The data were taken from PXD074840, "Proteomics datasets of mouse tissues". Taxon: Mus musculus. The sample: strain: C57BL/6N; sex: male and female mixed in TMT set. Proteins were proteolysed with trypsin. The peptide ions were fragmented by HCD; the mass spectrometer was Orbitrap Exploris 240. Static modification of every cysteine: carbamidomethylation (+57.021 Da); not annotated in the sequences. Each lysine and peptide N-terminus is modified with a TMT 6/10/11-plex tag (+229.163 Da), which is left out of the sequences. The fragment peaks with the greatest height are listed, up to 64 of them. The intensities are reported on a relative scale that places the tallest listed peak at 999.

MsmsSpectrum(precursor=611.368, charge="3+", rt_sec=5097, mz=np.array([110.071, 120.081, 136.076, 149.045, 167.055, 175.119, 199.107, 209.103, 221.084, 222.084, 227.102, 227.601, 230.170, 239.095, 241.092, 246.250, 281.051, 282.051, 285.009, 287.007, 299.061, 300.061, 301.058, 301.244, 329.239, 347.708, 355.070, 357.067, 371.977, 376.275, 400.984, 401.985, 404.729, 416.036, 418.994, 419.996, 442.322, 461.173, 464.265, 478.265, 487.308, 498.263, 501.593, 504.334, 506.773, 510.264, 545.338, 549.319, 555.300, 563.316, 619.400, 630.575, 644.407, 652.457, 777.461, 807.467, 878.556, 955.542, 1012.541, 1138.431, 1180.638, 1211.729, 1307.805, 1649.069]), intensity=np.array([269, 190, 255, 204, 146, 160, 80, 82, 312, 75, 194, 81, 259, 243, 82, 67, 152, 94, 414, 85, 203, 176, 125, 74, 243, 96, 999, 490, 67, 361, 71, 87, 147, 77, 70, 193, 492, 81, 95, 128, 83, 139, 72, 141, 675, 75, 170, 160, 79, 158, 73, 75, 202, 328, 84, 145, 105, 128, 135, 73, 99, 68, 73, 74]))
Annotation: 175.119 (y1), 545.338 (y5), 644.407 (y6), 807.467 (y7), 1180.638 (y10), 329.239 (b1), 442.322 (b2), 652.457 (b4), 878.556 (b6), 301.244 (a1), 120.081 (imm. F), 136.076 (imm. Y), 230.170 (whole tag)
Sequences that fit:
1. VLPIPEFYVGSILR - 0.99
PTMs: only the fixed ones | Cleavages seen: 8 of 13 | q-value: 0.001 | From protein: Large ribosomal subunit protein bL19m (Mrpl19, Q9D338)